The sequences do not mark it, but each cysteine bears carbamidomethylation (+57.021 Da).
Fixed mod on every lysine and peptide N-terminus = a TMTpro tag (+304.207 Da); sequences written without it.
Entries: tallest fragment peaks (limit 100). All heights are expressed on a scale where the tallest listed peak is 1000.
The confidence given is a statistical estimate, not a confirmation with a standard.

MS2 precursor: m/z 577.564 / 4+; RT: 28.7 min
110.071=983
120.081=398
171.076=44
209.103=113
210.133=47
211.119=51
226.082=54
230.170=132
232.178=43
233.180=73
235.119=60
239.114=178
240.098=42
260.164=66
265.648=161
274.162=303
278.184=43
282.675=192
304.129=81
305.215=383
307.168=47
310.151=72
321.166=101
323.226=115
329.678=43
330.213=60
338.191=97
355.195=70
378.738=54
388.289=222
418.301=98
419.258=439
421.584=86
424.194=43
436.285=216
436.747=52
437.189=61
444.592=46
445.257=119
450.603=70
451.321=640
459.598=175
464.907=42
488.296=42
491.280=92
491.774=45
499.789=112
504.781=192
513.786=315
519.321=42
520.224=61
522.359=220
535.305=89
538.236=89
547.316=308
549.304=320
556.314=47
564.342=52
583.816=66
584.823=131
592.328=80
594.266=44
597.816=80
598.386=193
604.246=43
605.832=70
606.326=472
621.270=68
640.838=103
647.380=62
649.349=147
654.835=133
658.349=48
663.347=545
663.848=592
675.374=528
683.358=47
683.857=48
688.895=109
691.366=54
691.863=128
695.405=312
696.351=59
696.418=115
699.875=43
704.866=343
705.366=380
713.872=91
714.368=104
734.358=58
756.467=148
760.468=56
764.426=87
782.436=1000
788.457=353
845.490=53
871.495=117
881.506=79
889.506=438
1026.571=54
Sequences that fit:
- NQQITHANNTVSN(-17.03)FK (0.75)
Labelled peaks:
  451.321 y1
  598.386 y2
  695.405 y3
  782.436 y4
  881.506 y5
  419.258 b1
  547.316 b2
  675.374 b3
  788.457 b4
  889.506 b5
  1026.571 b6
  513.786 b6++
  549.304 b7++
  606.326 b8++
  663.347 b9++
  713.872 b10++
  764.426 y4-H2O
  658.349 b3-NH3
  871.495 b5-H2O
  504.781 b6-H2O++
  597.816 b8-NH3++
  654.835 b9-NH3++
  704.866 b10-H2O++
  519.321 a2
  647.380 a3
  760.468 a4
  209.103 int HA
  211.119 int TH-CO
  239.114 int TH
  310.151 int THA
  424.194 int THAN
  437.189 int HANN
  110.071 H immonium
  120.081 F immonium
  305.215 cleaved tag
  663.848 b9++ 13C
  705.366 b10-H2O++ 13C
  714.368 b10++ 13C

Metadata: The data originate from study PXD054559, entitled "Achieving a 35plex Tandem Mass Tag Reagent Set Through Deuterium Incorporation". The sample comes from Homo sapiens. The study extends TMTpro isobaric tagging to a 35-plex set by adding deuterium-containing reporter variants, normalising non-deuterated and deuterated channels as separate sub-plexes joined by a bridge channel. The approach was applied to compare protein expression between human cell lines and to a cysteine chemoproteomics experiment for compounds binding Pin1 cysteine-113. Sample details: material: cells. Digested with trypsin. Fragmentation was carried out by HCD.